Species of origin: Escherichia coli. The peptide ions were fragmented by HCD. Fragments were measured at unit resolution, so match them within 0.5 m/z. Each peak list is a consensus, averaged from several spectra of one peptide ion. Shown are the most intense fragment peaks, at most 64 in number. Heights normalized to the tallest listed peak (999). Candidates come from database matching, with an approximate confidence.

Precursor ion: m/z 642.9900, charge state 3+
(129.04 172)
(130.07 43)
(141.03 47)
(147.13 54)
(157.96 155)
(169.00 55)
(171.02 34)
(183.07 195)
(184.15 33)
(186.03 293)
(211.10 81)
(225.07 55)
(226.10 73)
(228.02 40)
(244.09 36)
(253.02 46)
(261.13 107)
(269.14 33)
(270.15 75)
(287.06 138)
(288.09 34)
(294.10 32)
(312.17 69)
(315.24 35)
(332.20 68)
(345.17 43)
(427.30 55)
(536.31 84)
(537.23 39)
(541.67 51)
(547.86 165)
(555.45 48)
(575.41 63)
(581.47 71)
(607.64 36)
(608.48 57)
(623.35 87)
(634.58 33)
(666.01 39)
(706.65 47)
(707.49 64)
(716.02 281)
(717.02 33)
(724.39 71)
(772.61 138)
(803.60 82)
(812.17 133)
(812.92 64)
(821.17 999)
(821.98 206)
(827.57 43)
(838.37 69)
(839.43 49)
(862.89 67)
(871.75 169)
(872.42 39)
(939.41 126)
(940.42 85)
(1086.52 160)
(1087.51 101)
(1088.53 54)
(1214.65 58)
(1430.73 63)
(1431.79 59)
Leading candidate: NATPITNKFTN(deam)TSGFANK (prob. 65%) / NATPITN(deam)KFTNTSGFANK (prob. 35%)
Source protein: Outer membrane porin F (ompF, P02931)
Position in protein: 258-275
Organism: Escherichia coli
Assignments (top candidate): 129.04 y1-H2O+; 147.13 y1+; 169.00 b2-NH3+; 186.03 b2+; 244.09 y2-NH3+; 261.13 y2+; 269.14 b3-H2O+; 270.15 b3-NH3+; 287.06 b3+; 312.17 y6++; 315.24 y3-NH3+; 332.20 y3+; 536.31 y5+; 537.23 y5+ 13C; 547.86 y15+++; 608.48 y11++; 623.35 y6+; 716.02 y13++ or b14-H2O++; 724.39 y7+; 772.61 y14++; 812.17 y15-H2O++; 821.17 y15++; 871.75 y16++